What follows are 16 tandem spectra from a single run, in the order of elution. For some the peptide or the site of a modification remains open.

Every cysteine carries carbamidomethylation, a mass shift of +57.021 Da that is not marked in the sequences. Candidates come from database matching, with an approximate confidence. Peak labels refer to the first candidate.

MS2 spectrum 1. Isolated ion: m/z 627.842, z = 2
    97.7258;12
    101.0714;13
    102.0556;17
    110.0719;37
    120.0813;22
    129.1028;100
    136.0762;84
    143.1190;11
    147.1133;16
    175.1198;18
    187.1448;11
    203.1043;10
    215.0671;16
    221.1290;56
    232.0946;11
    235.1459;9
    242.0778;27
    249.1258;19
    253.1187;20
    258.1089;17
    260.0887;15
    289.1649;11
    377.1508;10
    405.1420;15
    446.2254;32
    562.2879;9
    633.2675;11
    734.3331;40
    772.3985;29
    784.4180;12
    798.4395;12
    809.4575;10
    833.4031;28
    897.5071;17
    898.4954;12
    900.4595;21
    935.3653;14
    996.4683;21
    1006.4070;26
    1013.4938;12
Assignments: 147.11 = y1 +K; 446.23 = y4 +PSD; 784.42 = y7 +PIQ; 1013.49 = y9 +DN; 809.46 = b7; 129.10 = y1-H2O; 996.47 = y9-NH3; 101.07 = Imm-Q
Match: KLDNPIQPSDK
ID confidence: likely, 80%

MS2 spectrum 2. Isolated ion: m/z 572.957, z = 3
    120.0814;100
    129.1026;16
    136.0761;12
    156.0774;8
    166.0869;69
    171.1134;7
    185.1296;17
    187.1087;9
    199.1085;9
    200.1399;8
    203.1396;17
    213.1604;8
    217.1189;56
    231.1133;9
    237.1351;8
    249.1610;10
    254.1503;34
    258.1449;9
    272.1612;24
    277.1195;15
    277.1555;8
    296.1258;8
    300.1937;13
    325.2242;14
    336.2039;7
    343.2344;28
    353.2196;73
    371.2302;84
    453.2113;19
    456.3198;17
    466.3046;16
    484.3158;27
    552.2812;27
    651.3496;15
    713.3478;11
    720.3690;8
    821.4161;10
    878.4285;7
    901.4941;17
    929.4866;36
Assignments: 166.09 = y1 +F; 878.43 = y8; 453.21 = b4; 552.28 = b5 +V; 651.35 = b6 +V; 277.12 = y2-H2O; 720.37 = b7-H2O; 821.42 = b8-H2O; 336.20 = int VHV; 120.08 = Imm-F
Match: SEVHVVSTPTKDAAEF
ID confidence: very likely, 90%
Theoretical neutral mass: 1715.8366 Da | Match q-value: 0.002 | From protein: Vitellogenin (NEMVEDRAFT_v1g205229, A7S177)

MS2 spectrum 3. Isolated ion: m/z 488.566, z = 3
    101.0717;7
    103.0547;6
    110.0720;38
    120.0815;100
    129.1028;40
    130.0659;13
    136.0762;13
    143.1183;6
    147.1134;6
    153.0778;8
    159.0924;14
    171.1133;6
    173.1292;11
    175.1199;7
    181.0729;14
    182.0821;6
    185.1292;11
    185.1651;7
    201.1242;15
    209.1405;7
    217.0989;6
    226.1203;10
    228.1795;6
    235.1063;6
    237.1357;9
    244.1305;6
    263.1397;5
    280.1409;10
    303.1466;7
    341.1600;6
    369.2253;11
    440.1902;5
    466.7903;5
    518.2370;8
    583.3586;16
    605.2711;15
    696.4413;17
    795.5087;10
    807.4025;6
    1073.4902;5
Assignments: 303.15 = y2 +HF; 518.24 = y5 +GTG; 605.27 = y6 +S; 1073.49 = y10; 235.11 = a2; 341.16 = int PGW; 101.07 = Imm-Q; 110.07 = Imm-H; 120.08 = Imm-F; 159.09 = Imm-W
Match: FDKPGWQSGTGHF
ID confidence: likely, 75%

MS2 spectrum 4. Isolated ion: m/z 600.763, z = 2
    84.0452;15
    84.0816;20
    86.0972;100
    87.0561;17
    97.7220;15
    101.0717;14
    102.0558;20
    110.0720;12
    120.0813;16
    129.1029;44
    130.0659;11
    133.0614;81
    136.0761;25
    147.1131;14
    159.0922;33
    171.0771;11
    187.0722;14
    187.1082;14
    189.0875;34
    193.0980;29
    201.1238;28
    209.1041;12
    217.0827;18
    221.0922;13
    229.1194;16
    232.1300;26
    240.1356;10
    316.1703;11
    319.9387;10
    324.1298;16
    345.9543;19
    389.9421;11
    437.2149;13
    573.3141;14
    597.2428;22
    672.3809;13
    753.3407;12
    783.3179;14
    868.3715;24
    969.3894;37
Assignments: 133.06 = y1 +N; 232.13 = y2 +V; 209.10 = b2 +AH; 324.13 = b3 +D; 437.21 = b4 +L; 597.24 = b5 +C; 783.32 = b6 +W; 969.39 = b8 +GE; 187.07 = int GE; 201.12 = int DL-CO; 229.12 = int DL; 84.05 = Imm-E-H2O; 86.10 = Imm-L/I; 87.06 = Imm-N; 102.06 = Imm-E; 110.07 = Imm-H; 159.09 = Imm-W
Match: AHDLCWGEVN
ID confidence: near certain, 99%
Theoretical neutral mass: 1199.5030 Da | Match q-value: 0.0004 | From protein: Phospholipase A2-like central domain-containing protein (NEMVEDRAFT_v1g148607, A7T773)

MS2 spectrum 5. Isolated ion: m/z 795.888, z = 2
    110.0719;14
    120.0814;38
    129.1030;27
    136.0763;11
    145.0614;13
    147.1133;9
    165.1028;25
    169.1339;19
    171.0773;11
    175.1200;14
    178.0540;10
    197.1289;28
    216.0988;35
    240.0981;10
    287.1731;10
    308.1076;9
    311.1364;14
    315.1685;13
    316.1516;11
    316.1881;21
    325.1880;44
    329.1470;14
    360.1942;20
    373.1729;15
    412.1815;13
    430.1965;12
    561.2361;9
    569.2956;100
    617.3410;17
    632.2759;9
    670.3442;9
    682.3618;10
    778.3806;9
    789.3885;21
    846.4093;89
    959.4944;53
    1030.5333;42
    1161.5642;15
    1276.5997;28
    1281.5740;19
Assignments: 175.12 = y1 +R; 617.34 = y6; 789.39 = y8 +GD; 846.41 = y9 +G; 959.49 = y10 +L; 1030.53 = y11 +A; 1161.56 = y12 +M; 1276.60 = y13 +D; 145.06 = b2 +SG; 216.10 = b3 +A; 315.17 = b4 +V; 430.20 = b5 +D; 561.24 = b6 +M; 632.28 = b7 +A; 412.18 = b5-H2O; 287.17 = a4
Match: SGAVDMALGGDQGGSIR
ID confidence: near certain, 99%
Theoretical neutral mass: 1589.7468 Da | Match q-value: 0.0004 | From protein: Amidase domain-containing protein (NEMVEDRAFT_v1g188563, A7SDJ7)

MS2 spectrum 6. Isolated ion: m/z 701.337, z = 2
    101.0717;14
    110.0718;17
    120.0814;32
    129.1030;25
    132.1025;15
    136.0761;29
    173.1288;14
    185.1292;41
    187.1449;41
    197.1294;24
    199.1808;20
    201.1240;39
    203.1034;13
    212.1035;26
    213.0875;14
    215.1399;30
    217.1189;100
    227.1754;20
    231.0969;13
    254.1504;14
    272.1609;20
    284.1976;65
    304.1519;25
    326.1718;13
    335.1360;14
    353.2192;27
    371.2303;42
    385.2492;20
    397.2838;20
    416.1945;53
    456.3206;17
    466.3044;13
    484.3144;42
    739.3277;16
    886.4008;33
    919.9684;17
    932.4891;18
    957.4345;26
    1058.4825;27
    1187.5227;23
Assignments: 739.33 = y6; 886.40 = y7 +F; 957.43 = y8 +A; 1058.48 = y9 +T; 1187.52 = y10 +E; 215.14 = b2 +LT; 129.10 = y1-H2O; 197.13 = b2-H2O; 326.17 = b3-H2O; 187.14 = a2; 120.08 = Imm-F
Match: LTETAFDENSFK
ID confidence: very likely, 90%
Theoretical neutral mass: 1400.6460 Da | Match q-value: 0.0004 | From protein: Translocon-associated protein subunit beta (NEMVEDRAFT_v1g247094, A7SSC3)

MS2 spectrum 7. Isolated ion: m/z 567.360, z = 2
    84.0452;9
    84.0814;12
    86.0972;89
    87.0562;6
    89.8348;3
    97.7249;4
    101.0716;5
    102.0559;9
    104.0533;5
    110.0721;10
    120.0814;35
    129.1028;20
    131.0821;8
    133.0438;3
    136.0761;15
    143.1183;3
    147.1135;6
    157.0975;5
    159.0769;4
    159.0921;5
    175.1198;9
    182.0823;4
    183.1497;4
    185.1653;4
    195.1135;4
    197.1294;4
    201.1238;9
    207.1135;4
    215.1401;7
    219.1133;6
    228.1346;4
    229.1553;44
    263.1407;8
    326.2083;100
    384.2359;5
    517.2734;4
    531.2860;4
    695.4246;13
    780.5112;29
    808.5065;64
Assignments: 229.16 = y2 +PL; 326.21 = y3 +P; 228.13 = b2 +IN; 384.24 = b3 +R; 695.42 = b6 +PTL; 808.51 = b7 +L; 780.51 = a7; 195.11 = int PP; 197.13 = int TL-H2O; 215.14 = int TL; 86.10 = Imm-L/I; 87.06 = Imm-N
Match: INRPTLLPPL
ID confidence: near certain, 98%
Theoretical neutral mass: 1132.6968 Da | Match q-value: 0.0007 | From protein: ZU5 domain-containing protein (NEMVEDRAFT_v1g92223, A7RSW5)

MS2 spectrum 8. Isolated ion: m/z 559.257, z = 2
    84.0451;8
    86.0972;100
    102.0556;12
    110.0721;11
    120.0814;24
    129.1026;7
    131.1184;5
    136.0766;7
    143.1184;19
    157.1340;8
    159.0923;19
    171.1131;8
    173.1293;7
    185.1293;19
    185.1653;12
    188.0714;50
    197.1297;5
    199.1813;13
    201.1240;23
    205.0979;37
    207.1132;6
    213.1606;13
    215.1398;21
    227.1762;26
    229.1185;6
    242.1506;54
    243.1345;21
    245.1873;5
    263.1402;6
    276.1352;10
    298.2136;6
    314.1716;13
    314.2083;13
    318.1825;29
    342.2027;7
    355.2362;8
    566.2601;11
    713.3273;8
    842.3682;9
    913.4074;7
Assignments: 205.10 = y1 +W; 276.14 = y2 +A; 566.26 = b5; 713.33 = b6 +F; 842.37 = b7 +E; 913.41 = b8 +A; 84.05 = Imm-E-H2O; 86.10 = Imm-L/I; 102.06 = Imm-E; 110.07 = Imm-H; 120.08 = Imm-F; 159.09 = Imm-W
Match: HGELEFEAW
ID confidence: near certain, 98%
Theoretical neutral mass: 1116.4876 Da | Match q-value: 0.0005 | From protein: Class II aldolase/adducin N-terminal domain-containing protein (NEMVEDRAFT_v1g99928, A7S0I1)

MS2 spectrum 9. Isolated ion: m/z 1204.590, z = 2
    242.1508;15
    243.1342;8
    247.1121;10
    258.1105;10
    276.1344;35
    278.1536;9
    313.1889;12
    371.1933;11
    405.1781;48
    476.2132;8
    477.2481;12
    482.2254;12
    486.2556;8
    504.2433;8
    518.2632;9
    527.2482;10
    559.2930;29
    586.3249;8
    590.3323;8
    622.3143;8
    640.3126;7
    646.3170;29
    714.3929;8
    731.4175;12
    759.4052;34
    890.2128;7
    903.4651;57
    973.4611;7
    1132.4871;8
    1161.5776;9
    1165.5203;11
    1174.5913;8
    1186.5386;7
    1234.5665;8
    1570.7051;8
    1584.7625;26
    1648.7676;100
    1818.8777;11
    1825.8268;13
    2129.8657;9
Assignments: 278.15 = y2 +MK; 477.25 = y4 +AQ; 590.33 = y5 +I; 903.47 = y8 +PDT; 1165.52 = y10 +M[+15.9949]D; 1648.77 = y15; 1818.88 = y17 +GL; 276.13 = b2 +FQ; 405.18 = b3 +E; 518.26 = b4 +I; 646.32 = b6 +AG; 759.41 = b7 +L; 1584.76 = y15-CH4SO; 242.15 = int IAG; 243.13 = int EI; 258.11 = int QE; 313.19 = int IAQ; 371.19 = int QEI
Match: FQEIAGLPVTGEM[+15.9949]DPDTIAQMK with an M+1 precursor
ID confidence: near certain, 98%
Theoretical neutral mass: 2406.1447 Da | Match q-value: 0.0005 | From protein: Peptidase metallopeptidase domain-containing protein (NEMVEDRAFT_v1g82725, A7RIQ1)

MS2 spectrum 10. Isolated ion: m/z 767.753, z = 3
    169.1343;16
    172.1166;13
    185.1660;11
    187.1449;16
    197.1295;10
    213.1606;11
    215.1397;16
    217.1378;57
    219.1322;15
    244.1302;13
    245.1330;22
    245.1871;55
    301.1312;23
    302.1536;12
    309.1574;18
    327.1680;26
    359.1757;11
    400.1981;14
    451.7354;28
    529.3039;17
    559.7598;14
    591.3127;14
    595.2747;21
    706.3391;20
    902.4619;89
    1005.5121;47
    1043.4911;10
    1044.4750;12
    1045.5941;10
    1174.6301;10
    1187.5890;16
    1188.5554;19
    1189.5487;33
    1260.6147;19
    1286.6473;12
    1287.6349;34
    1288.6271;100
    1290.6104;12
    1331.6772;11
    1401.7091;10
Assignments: 591.31 = y5; 706.34 = y6 +D; 902.46 = y8 +PV; 451.74 = y8 2+; 1187.59 = y11 +DGL; 215.14 = b2 +TL; 244.13 = y4-NH3 2+; 197.13 = b2-H2O; 187.14 = a2
Match: TLQSAVIQGTIDGLPVDSESLR with an M+2 precursor
ID confidence: very likely, 90%
Theoretical neutral mass: 2298.2067 Da | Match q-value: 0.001 | From protein: Uncharacterized protein (NEMVEDRAFT_v1g202195, A7RU40)

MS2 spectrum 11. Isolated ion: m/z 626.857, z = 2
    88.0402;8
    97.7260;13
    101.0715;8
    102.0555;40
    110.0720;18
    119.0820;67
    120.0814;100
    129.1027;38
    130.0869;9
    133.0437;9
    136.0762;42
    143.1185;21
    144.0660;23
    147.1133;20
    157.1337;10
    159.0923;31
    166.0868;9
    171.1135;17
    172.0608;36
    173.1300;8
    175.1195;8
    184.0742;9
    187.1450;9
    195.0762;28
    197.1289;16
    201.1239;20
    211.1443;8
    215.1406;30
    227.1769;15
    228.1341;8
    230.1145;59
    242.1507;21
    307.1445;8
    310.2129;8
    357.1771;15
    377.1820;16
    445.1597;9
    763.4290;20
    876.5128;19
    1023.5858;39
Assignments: 147.11 = y1 +K; 763.43 = y6; 876.51 = y7 +I; 1023.59 = y8 +F; 230.11 = b2 +TQ; 377.18 = b3 +F; 129.10 = y1-H2O; 130.09 = y1-NH3; 357.18 = int LNE; 101.07 = Imm-Q; 102.06 = Imm-E; 120.08 = Imm-F
Match: TQFILNELFK
ID confidence: likely, 75%

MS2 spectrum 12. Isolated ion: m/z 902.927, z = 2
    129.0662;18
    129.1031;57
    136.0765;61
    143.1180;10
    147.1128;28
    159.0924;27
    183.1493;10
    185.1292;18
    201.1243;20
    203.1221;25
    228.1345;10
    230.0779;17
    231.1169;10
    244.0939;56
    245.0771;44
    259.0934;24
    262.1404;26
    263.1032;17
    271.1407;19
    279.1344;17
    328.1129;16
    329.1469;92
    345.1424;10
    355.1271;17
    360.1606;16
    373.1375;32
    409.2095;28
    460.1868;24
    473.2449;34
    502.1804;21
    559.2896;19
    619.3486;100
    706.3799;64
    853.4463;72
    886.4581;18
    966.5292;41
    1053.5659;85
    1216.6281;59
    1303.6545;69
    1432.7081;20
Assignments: 147.11 = y1 +K; 262.14 = y2 +D; 409.21 = y3 +F; 619.35 = y5 +PL; 706.38 = y6 +S; 853.45 = y7 +F; 966.53 = y8 +L; 1053.57 = y9 +S; 1216.63 = y10 +Y; 1303.65 = y11 +S; 1432.71 = y12 +E; 129.07 = b2 +AG; 244.09 = b3 +D; 373.14 = b4 +E; 502.18 = b5 +E; 129.10 = y1-H2O; 355.13 = b4-H2O; 345.14 = a4; 201.12 = int SL; 245.08 = int DE; 259.09 = int EE; 263.10 = int FD; 136.08 = Imm-Y
Match: AGDEESYSLFSPLFDK
ID confidence: near certain, 99%
Theoretical neutral mass: 1803.8203 Da | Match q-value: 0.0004

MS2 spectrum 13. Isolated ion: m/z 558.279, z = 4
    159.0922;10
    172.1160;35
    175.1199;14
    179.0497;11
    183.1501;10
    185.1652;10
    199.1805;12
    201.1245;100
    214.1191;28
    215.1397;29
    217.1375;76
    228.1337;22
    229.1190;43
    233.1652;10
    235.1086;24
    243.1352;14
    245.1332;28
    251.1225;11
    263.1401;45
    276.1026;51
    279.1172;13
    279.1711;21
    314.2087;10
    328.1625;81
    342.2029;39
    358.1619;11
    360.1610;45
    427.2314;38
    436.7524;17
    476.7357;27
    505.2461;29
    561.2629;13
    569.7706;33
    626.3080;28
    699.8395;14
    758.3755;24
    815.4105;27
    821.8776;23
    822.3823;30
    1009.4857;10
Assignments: 175.12 = y1 +R; 758.38 = y5; 815.41 = y6 +G; 476.74 = y7 2+ +H; 1009.49 = y8 +G; 505.25 = y8 2+; 569.77 = y9 2+ +E; 626.31 = y10 2+ +L; 699.84 = y11 2+ +F; 821.88 = y13 2+ +ED; 245.13 = b2 +ML; 360.16 = b3 +D; 561.26 = y9-NH3 2+; 217.14 = a2; 342.20 = int LDL; 358.16 = int LED; 822.38 = y13 2+ M+1
Match: MLDLLEDFLEGHGYKYER with an M+2 precursor
ID confidence: near certain, 99%
Theoretical neutral mass: 2227.0620 Da | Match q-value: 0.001 | From protein: DNA helicase (NEMVEDRAFT_v1g229706, A7S9J4)

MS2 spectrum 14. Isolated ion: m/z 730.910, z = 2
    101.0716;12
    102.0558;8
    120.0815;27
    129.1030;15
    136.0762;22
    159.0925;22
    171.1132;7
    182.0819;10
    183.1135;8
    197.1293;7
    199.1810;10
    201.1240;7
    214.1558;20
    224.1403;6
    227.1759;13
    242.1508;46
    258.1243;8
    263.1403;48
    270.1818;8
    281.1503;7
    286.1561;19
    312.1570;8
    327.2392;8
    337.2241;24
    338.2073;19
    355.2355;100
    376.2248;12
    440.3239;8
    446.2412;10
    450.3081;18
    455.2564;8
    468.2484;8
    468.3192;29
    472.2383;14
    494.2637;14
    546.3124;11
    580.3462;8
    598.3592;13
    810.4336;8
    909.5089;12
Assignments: 182.08 = y1 +Y; 281.15 = y2 +V; 598.36 = b6; 810.43 = b8 +PD; 909.51 = b9 +V; 263.14 = y2-H2O; 468.25 = b5-NH3; 580.35 = b6-H2O; 101.07 = a1; 136.08 = Imm-Y
Match: QGVTVLPDVVTAVY
ID confidence: very likely, 90%
Theoretical neutral mass: 1459.7922 Da | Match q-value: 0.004 | From protein: Sodium/calcium exchanger membrane region domain-containing protein (NEMVEDRAFT_v1g214543, A7SMH8)

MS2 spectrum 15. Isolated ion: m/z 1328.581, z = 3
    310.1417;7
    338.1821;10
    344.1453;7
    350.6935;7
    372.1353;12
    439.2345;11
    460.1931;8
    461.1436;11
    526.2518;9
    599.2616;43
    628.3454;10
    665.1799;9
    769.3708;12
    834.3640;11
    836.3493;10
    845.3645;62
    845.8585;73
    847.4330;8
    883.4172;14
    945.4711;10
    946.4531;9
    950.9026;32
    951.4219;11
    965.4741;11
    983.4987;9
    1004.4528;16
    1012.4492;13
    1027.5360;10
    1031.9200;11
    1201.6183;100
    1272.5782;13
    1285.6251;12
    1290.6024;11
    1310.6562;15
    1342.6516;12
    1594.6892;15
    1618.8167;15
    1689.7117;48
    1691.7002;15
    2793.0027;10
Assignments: 338.18 = y2 +YR; 439.23 = y3 +T; 599.26 = y4 +C; 769.37 = y6 +GL; 883.42 = y7 +N; 1012.45 = y8 +E; 1689.71 = y14; 845.36 = y14 2+; 950.90 = y16 2+ +PN; 965.47 = b10; 836.35 = y14-H2O 2+; 834.36 = b9-H2O; 1290.60 = b13-H2O; 344.15 = int IDD; 372.14 = int CPN; 845.86 = y14 2+ M+1
Match: GSSYTGDIAIDDISLIDGQ[+0.9840]CPNPGTCDFENGLCTYR with an M+1 precursor
ID confidence: toss-up, 50%
Alternative assignments: GSSYTGDIAIDDISLIDGQCPNPGTCDFENGLCTYR with an M+2 precursor - long shot, 30%; GSSYTGDIAIDDISLIDGQCPN[+0.9840]PGTCDFENGLCTYR with an M+1 precursor - long shot, 10%
A deamidated peptide is hard to tell from a heavier isotope of the unmodified one.
From protein: Uncharacterized protein (NEMVEDRAFT_v1g198667, A7RL30)

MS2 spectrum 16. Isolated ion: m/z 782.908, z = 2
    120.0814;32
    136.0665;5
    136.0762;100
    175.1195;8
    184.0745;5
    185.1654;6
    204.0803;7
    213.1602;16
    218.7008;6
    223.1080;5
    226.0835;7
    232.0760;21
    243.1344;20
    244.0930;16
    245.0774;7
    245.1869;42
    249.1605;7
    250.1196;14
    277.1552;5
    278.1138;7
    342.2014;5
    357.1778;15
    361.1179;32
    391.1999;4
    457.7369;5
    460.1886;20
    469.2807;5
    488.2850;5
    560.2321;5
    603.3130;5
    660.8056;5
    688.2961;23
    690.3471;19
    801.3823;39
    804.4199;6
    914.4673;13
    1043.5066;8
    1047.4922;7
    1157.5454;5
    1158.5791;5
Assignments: 245.19 = y2 +LL; 232.08 = b2 +CA; 361.12 = b3 +E; 460.19 = b4 +V; 688.30 = b6 +LD; 801.38 = b7 +I; 914.47 = b8 +L; 1043.51 = b9 +E; 1157.55 = b10 +N; 204.08 = a2; 185.17 = int VL-CO; 213.16 = int VL; 226.08 = int EN-H2O; 243.13 = int LE; 244.09 = int EN; 249.16 = int YL-CO; 250.12 = int NY-CO; 277.16 = int YL; 278.11 = int NY; 342.20 = int EVL; 357.18 = int LEN; 391.20 = int NYL; 136.08 = Imm-Y
Match: CAEVLDILENYLL
ID confidence: near certain, 99%
Theoretical neutral mass: 1563.7854 Da | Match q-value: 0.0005 | From protein: 14-3-3 domain-containing protein (NEMVEDRAFT_v1g165473, A7S252)

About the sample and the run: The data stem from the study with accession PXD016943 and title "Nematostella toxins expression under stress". The sample was sourced from Nematostella vectensis. Sample details: material: whole polyps (3 females pooled); strain: North Carolina population; treatment: control (20 °C, normal conditions). The digestion used trypsin. Acquisition details: instrument Q Exactive, fragmentation HCD.